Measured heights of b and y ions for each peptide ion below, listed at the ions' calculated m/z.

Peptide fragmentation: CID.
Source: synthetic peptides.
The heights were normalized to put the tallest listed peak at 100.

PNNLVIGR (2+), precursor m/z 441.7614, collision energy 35
175.1190 12 y1
212.1030 49 b2
232.1404 41 y2
279.1921 1 y5++
326.1459 47 b3
336.2136 1 y6++
345.2245 84 y3
393.2350 11 y7++
444.2929 2 y4
538.2984 22 b5
557.3770 54 y5
651.3824 13 b6
671.4199 100 y6
708.4039 1 b7
785.4628 33 y7

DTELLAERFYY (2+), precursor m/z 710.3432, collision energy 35
345.1445 28 y2
346.1245 8 b3
459.2086 9 b4
464.7404 15 b8++
492.2129 8 y3
538.2745 24 b9++
572.2926 15 b5
602.3058 2 y9++
619.8062 100 b10++
643.3297 11 b6
648.3140 13 y4
772.3723 7 b7
777.3566 17 y5
848.3937 30 y6
928.4734 27 b8
961.4778 12 y7
1074.5619 4 y8
1075.5419 86 b9
1238.6052 31 b10

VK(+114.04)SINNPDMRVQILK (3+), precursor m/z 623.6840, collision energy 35
251.1734 1 y4++
260.1969 2 y2
271.6685 2 b4++
342.2136 7 b2
373.2809 2 y3
429.2456 5 b3
444.2784 37 y7++
491.7513 1 b8++
501.3395 3 y4
542.3297 4 b4
550.3182 8 y9++
557.2715 3 b9++
600.4079 5 y5
607.3397 4 y10++
635.3221 2 b10++
656.3726 3 b5
664.3612 12 y11++
684.8563 2 b11++
720.9032 18 y12++
748.8856 8 b12++
764.4193 100 y13++
770.4155 3 b6
805.4276 13 b13++
861.9696 11 b14++
885.4882 11 y14++
887.5495 2 y7
982.4952 8 b8
1002.5765 1 y8
1099.6293 3 y9